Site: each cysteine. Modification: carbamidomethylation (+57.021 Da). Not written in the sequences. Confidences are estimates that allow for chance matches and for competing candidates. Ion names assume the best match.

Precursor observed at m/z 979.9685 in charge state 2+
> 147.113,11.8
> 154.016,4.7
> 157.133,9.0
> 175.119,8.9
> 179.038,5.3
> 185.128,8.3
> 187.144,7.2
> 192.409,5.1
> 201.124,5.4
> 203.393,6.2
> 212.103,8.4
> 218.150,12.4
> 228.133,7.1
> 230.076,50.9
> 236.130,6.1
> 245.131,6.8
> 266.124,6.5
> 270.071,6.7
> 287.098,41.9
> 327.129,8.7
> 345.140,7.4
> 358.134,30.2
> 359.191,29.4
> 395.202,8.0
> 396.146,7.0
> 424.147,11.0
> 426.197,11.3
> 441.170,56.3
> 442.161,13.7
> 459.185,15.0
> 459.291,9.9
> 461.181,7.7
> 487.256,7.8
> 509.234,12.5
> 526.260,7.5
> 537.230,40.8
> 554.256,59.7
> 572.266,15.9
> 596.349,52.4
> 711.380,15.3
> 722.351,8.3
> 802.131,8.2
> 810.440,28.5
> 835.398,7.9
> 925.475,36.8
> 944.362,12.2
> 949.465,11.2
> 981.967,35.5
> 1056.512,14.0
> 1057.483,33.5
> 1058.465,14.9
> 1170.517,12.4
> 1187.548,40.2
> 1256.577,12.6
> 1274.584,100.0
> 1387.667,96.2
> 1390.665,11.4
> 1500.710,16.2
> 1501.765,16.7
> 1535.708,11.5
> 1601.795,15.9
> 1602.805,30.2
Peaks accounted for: 147.11 -> y1 | 218.15 -> y2 | 459.29 -> y4 | 596.35 -> y5 | 711.38 -> y6 | 810.44 -> y7 | 925.48 -> y8 | 1056.51 -> y9 | 1187.55 -> y10 | 1274.58 -> y11 | 1387.67 -> y12 | 1601.80 -> y14 | 230.08 -> b2 | 287.10 -> b3 | 358.13 -> b4 | 459.19 -> b5 | 572.27 -> b6 | 201.12 -> y2-NH3 | 1170.52 -> y10-NH3 | 1256.58 -> y11-H2O | 270.07 -> b3-NH3 | 441.17 -> b5-H2O | 442.16 -> b5-NH3 | 554.26 -> b6-H2O | 157.13 -> IA-CO internal | 185.13 -> IA internal | 266.12 -> HQ internal | 345.14 -> DGAT internal | 1602.81 -> y14 M+1
Best hit: NDGATILSMMDVDHQIAK, 99%
Modifications: none
Formula: C81H135N23O29S2
Calculated mass: 1957.9237 Da
Intensity explained: 67%
Bond coverage: 15 of 17
Species: Homo sapiens
Measured neutral mass: 1957.922 Da
Residues whose order the peaks leave open: N1-D2, Q15-I16

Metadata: Organism of origin: Homo sapiens. Sample details: strain: K562; treatment: none (nuclear proteome); extract: nuclear extract, FASP digest; method: label-free, SAX fractionation; fraction: SAX pH 4. Ions fragmented via HCD.